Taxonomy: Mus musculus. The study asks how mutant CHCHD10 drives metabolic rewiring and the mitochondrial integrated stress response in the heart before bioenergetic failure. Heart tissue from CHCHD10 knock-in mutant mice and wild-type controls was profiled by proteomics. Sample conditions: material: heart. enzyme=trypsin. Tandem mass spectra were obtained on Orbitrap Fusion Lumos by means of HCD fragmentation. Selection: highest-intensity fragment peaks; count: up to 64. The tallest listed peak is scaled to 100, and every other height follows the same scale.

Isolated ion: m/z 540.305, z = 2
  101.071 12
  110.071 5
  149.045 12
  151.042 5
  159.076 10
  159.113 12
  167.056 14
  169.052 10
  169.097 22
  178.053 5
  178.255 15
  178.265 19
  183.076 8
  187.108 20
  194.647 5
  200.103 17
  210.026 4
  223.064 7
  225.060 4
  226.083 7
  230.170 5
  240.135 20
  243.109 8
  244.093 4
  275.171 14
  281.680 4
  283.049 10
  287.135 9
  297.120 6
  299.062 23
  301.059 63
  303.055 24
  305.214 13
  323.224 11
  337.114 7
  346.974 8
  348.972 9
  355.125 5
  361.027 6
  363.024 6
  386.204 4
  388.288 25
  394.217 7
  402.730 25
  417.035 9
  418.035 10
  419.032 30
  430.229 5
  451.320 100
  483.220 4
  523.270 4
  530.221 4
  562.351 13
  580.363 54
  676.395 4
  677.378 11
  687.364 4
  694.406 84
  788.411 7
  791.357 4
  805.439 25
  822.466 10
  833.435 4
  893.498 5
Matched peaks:
451.320 y1
694.406 y3
580.363 y2
402.730 y4-H2O 2+
805.439 y4-NH3
169.097 b2-H2O
187.108 b2
240.135 b3-H2O
200.103 int(AQ)
562.351 y2-H2O
305.214 whole tag
159.113 a2
101.071 imm(Q)
677.378 y3-NH3
822.466 y4
159.076 int(SA)
287.135 int(SAQ)
243.109 int(QN)
226.083 int(NE-H2O)
893.498 y5
483.220 b5-NH3
244.093 int(NE)
386.204 b4
676.395 y3-H2O
Rank 1: VSAQNEK(tmtpro)
P(correct): 99%
Modifications: a TMTpro tag on K7 | Elemental formula: C39[13C]7H79N11[15N]2O16 | Organism: Mus musculus | Observed mass: 1078.595 Da